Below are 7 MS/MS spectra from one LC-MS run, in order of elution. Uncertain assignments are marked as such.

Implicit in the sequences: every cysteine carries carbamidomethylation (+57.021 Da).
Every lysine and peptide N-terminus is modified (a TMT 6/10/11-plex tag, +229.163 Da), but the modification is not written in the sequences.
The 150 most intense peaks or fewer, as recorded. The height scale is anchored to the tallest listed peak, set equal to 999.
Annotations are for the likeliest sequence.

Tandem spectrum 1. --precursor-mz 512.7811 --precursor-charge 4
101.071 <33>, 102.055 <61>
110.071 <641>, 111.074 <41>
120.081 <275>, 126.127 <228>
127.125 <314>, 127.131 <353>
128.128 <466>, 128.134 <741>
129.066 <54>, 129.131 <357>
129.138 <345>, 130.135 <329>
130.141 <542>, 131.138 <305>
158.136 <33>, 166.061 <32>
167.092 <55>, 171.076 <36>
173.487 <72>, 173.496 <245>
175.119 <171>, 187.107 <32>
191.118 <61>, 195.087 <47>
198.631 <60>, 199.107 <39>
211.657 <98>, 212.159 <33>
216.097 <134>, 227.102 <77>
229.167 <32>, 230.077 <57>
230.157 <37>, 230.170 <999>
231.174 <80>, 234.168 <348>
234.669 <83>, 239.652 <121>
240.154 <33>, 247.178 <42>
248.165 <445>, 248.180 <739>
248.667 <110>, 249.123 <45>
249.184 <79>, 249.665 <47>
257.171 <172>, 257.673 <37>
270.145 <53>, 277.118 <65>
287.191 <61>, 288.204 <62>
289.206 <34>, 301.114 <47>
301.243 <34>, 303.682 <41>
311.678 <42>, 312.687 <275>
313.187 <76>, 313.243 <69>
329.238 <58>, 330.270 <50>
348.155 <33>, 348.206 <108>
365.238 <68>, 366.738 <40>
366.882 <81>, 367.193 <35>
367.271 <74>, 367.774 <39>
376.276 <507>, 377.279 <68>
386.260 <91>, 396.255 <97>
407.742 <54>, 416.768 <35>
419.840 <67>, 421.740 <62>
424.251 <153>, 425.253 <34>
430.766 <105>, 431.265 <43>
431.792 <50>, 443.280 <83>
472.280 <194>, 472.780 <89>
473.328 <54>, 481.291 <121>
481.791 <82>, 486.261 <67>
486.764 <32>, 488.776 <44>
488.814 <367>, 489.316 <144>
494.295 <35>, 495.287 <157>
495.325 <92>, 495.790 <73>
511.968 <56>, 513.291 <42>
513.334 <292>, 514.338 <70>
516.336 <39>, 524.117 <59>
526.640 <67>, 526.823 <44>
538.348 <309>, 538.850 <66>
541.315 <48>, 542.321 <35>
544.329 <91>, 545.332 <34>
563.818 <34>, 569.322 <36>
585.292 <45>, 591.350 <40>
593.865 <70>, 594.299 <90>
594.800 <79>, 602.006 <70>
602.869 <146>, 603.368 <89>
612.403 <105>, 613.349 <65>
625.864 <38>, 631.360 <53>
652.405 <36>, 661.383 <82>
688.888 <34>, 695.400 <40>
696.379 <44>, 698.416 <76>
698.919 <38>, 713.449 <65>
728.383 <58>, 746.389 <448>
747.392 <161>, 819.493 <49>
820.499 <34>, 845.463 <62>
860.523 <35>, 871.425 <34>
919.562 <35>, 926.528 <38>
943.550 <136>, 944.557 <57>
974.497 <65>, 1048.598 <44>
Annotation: no assignments
Possible sequences: not identified
Seems to contain ions of: VGGTSDVEVNEKK (4+), giving 376.276 y1 | 386.260 b2 | 443.280 b3 | 544.329 b4 | 631.360 b5 | 746.389 b6 | 974.497 b8

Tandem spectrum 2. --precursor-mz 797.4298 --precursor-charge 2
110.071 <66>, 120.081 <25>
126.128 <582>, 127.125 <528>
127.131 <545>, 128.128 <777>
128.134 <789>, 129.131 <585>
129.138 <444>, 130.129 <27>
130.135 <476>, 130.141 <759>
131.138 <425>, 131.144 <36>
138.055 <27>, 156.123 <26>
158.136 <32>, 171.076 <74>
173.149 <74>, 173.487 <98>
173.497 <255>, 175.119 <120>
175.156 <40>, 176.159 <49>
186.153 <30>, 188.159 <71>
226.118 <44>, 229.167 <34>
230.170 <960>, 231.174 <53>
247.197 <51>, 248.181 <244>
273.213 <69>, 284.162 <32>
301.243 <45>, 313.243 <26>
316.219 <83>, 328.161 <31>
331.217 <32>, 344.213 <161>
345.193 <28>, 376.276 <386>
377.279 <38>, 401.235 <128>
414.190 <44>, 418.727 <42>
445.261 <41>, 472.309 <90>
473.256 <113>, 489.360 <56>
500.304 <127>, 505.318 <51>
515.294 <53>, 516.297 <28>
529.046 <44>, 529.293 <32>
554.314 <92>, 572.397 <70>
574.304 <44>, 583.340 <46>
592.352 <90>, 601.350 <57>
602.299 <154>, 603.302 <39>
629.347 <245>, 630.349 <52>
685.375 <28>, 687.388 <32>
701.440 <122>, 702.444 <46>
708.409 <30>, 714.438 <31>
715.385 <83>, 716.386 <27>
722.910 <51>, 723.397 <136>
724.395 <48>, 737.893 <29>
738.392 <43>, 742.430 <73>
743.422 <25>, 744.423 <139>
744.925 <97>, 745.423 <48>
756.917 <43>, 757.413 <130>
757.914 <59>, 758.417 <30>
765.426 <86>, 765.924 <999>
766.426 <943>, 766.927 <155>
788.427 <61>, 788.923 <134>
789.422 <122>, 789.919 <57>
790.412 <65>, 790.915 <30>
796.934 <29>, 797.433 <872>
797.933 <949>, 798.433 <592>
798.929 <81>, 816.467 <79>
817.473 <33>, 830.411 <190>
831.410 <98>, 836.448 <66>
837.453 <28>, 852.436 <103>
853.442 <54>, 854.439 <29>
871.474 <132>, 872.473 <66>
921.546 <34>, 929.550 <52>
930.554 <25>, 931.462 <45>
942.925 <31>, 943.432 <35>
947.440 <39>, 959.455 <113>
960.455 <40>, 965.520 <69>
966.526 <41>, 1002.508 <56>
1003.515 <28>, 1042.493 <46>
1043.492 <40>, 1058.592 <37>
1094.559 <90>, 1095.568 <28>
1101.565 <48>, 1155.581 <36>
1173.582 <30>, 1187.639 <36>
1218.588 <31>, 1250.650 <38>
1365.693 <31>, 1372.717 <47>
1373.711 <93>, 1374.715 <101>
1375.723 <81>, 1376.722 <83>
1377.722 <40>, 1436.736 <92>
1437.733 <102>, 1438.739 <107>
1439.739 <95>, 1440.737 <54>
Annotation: 126.128 reporter ion | 127.125 reporter ion | 127.131 reporter ion | 128.128 reporter ion | 128.134 reporter ion | 129.131 reporter ion | 129.138 reporter ion | 130.129 reporter ion | 130.135 reporter ion | 130.141 reporter ion | 131.138 reporter ion | 131.144 reporter ion | 230.170 whole tag | 231.174 whole tag M+1 | 316.219 a1 | 344.213 b1 | 376.276 y1 | 377.279 y1 M+1 | 401.235 b2 | 472.309 a3 | 500.304 b3 | 505.318 y2 | 592.352 y3 | 601.350 a4 | 629.347 b4 | 630.349 b4 M+1 | 714.438 a5 | 723.397 y4 | 724.395 y4 M+1 | 742.430 b5 | 788.427 prec-H2O^2+ | 788.923 prec-NH3^2+ | 789.422 prec-NH3^2+ M+1 | 789.919 prec-NH3^2+ M+2 | 797.433 prec^2+ | 797.933 prec^2+ M+1 | 798.433 prec^2+ M+2 | 798.929 prec^2+ M+3 | 852.436 y5 | 853.442 y5 M+1 | 854.439 y5 M+2 | 871.474 b6 | 872.473 b6 M+1 | 965.520 y6 | 966.526 y6 M+1 | 1002.508 b7 | 1003.515 b7 M+1 | 1094.559 y7 | 1095.568 y7 M+1 | 1218.588 b9 | 1250.650 y9
Possible sequences:
1. NGVEIEMSEK | secure, 99%
Likely interfering peptide: NEEIDEM[+15.9949]IK (2+), giving 473.256 b2 | 489.360 y2 | 602.299 b3 | 715.385 b4 | 830.411 b5 | 959.455 b6

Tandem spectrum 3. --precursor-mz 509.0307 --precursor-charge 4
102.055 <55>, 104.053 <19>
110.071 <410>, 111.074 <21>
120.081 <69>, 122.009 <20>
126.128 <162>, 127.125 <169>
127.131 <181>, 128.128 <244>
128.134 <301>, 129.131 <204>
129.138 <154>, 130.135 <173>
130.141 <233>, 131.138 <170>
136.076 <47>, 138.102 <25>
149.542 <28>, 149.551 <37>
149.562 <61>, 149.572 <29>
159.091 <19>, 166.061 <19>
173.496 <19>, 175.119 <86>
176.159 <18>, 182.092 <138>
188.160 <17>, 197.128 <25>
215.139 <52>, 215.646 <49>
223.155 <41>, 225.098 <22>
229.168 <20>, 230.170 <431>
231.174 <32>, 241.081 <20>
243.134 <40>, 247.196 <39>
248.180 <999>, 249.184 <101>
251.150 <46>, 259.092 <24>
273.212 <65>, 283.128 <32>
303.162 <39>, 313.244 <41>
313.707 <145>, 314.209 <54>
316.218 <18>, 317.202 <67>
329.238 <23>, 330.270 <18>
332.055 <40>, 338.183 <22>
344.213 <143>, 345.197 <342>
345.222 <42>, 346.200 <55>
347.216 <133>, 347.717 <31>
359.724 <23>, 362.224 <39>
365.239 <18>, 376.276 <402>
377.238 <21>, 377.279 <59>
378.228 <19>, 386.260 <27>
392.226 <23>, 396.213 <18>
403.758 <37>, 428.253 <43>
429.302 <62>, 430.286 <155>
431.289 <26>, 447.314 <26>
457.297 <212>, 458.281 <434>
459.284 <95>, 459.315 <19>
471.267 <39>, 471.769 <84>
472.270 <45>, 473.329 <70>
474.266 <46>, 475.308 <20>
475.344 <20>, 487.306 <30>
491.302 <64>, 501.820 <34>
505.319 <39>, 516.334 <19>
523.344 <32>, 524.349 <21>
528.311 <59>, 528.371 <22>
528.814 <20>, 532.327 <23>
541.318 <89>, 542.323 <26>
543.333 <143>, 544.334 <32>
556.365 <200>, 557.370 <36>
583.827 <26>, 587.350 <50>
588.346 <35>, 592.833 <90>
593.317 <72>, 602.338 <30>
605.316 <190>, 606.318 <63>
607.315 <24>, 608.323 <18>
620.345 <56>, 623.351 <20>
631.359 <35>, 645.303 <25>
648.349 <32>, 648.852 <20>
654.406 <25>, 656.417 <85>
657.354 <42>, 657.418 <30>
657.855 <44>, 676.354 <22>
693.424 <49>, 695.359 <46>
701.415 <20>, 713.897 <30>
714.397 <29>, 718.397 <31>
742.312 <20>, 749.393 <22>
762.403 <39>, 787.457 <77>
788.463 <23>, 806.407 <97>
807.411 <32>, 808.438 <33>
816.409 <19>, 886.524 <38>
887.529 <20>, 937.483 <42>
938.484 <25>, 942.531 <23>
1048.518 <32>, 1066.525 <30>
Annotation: no assignments
Possible sequences: not identified

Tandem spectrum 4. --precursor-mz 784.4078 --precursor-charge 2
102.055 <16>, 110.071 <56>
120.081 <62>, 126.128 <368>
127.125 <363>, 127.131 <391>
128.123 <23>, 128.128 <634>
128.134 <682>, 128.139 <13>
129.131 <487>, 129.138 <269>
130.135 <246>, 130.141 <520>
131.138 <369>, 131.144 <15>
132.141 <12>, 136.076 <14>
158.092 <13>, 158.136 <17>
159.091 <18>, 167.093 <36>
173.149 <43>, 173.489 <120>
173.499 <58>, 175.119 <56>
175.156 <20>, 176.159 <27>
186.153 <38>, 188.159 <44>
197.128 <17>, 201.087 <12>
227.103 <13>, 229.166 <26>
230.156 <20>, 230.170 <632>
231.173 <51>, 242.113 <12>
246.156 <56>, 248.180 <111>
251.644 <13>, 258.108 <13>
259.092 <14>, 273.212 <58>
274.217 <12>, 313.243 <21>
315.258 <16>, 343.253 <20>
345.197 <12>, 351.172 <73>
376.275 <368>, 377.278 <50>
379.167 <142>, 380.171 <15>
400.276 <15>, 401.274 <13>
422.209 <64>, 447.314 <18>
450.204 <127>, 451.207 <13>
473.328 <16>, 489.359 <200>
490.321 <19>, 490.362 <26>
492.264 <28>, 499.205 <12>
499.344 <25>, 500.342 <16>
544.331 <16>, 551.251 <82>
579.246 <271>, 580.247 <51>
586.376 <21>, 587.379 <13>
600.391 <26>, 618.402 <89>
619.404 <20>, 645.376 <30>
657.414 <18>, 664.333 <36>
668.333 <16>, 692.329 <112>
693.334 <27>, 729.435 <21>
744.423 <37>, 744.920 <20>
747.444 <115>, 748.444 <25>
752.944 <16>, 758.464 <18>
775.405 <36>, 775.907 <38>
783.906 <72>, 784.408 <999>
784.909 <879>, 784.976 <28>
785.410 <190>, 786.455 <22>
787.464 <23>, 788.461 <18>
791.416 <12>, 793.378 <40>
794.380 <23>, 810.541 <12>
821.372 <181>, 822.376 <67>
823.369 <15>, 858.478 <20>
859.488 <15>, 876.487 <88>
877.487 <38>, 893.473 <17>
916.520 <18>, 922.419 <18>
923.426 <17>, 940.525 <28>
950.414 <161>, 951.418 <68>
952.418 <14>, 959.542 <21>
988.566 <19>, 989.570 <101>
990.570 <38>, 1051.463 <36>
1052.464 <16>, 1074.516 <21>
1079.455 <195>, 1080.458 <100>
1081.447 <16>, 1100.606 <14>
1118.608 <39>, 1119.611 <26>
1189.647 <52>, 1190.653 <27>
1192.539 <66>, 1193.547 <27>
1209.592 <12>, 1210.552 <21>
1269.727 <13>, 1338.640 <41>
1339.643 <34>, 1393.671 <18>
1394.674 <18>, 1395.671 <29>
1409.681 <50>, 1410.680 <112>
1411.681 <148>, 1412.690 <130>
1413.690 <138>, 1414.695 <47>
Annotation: no assignments
Possible sequences: no reliable match

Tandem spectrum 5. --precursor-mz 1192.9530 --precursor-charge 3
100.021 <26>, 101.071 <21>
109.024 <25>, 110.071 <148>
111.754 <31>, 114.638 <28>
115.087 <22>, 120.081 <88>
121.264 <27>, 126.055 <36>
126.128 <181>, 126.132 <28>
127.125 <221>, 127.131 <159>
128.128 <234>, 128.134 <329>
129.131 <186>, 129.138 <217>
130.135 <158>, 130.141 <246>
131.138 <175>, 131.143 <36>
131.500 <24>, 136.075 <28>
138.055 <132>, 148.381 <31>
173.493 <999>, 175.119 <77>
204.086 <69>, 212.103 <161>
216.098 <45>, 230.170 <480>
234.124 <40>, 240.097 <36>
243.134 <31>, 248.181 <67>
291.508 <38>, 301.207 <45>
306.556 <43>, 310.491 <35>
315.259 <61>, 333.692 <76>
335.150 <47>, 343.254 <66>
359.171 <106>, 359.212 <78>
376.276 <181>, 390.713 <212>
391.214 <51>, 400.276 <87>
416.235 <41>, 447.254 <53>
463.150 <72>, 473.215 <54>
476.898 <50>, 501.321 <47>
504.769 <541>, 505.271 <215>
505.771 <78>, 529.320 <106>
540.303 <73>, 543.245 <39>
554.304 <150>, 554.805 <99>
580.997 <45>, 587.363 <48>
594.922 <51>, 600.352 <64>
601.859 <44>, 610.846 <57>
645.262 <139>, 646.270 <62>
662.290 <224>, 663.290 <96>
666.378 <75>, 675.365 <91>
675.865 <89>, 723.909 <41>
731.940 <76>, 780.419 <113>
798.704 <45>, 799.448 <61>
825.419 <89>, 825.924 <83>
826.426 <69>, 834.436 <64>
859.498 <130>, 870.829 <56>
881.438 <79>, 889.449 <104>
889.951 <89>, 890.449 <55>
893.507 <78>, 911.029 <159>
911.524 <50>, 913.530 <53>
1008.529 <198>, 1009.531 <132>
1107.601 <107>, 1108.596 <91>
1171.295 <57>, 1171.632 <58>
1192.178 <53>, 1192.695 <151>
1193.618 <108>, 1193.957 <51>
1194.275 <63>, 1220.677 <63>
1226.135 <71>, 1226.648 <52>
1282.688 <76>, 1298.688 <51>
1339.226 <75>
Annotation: no assignments
Possible sequences: not identified

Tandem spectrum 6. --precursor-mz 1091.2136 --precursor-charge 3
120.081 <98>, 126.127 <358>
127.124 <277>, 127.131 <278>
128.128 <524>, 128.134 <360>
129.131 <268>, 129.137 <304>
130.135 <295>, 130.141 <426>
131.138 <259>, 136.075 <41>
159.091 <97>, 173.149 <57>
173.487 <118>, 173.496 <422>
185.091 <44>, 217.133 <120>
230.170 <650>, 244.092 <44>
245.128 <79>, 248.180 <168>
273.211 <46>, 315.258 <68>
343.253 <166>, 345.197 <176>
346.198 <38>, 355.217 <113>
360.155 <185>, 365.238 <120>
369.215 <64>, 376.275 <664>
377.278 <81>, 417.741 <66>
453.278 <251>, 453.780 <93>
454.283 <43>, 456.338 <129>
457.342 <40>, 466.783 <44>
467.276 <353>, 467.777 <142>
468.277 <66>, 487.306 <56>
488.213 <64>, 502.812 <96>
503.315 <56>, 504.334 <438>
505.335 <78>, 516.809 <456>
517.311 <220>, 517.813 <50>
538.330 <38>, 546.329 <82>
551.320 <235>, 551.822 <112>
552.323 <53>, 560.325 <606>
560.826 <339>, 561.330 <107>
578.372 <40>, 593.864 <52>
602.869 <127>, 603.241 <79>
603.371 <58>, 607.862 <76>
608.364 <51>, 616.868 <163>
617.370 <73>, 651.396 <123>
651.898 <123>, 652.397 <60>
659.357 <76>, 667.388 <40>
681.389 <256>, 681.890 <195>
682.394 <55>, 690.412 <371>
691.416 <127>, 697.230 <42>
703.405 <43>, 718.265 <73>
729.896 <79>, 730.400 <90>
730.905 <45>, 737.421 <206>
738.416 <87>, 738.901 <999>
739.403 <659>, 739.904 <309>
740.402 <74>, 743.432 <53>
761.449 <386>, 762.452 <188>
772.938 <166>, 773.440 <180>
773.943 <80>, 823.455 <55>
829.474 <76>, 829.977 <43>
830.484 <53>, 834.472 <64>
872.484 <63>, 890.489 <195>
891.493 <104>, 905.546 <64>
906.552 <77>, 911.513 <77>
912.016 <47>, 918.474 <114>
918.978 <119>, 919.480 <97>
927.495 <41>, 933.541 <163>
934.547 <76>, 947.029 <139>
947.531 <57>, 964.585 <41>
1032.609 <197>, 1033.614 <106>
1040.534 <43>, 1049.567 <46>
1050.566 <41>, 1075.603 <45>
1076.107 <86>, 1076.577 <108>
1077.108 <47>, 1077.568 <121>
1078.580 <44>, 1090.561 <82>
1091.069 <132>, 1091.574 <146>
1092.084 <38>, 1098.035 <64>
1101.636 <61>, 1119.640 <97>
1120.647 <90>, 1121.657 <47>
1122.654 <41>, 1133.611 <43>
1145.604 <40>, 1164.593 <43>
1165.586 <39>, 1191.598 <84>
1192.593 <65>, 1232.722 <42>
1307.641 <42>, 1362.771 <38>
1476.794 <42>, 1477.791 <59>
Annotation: no assignments
Possible sequences: no reliable match

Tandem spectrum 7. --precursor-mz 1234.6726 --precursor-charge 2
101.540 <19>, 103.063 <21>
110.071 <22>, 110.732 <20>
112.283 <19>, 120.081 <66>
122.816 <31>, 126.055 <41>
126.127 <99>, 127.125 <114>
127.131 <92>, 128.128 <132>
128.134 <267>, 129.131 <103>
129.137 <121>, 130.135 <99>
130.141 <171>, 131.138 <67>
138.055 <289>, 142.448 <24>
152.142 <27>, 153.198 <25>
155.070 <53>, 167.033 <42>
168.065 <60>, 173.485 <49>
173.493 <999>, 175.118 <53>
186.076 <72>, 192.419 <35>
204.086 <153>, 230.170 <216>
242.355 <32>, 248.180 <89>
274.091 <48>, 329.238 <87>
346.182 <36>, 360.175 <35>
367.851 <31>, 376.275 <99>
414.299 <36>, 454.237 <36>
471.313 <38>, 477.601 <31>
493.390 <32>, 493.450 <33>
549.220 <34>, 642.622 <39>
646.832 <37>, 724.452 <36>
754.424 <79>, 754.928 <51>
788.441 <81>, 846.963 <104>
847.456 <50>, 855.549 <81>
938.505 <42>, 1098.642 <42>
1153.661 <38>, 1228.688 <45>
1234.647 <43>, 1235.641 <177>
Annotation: no assignments
Possible sequences: unidentified

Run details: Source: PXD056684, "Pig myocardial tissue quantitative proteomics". Sample source (organism): Sus scrofa domesticus. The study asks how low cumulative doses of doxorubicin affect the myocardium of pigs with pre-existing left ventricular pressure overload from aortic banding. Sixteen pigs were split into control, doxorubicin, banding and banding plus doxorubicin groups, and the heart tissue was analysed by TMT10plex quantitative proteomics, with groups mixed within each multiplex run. The sample: strain: Large White; material: myocardial tissue. enzyme=trypsin. Fragmentation by HCD; spectra measured on Orbitrap Fusion.